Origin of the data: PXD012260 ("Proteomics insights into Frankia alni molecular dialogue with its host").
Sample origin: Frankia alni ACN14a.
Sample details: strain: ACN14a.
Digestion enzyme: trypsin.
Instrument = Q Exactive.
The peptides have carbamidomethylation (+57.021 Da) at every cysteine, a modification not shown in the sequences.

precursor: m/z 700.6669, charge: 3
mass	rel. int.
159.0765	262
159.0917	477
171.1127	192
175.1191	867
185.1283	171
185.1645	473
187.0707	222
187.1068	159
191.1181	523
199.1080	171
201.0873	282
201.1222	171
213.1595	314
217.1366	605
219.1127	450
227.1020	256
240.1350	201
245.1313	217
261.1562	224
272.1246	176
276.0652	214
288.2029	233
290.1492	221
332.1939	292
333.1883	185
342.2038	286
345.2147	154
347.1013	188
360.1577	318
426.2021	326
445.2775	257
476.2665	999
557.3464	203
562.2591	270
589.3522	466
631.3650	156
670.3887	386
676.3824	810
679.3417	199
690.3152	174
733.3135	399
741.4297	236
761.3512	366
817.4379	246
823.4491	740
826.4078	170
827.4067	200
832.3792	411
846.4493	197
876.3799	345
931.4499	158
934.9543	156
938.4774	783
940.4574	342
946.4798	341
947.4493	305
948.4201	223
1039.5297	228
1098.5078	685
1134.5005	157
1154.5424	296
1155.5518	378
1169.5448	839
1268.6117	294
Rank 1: AFAEAGADVVACDFSLGMLR
Confidence: 0.99
Modifications: only the fixed ones
Formula: C91H142N24O29S2
Backbone bonds with an ion: 13 of 19
Taxon: Frankia alni
Measured neutral mass: 2098.979 Da
Fragment ions:
159.0765 → internal AD-CO
171.1127 → internal VA
175.1191 → y1
187.0707 → internal AD
191.1181 → a2
201.0873 → internal AE
201.1222 → internal SL
219.1127 → b2
272.1246 → internal AEA
276.0652 → internal CD
288.2029 → y2
290.1492 → b3
347.1013 → internal ACD
476.2665 → y4
589.3522 → y5
676.3824 → y6
733.3135 → b8
823.4491 → y7
832.3792 → b9
931.4499 → b10
938.4774 → y8
1098.5078 → y9
1169.5448 → y10
1268.6117 → y11
Likely also present: MLDVNFFDELR (2+), giving b2 245.1313, b3 360.1577, y5 679.3417, y6 826.4078, y7 940.4574, y9 1154.5424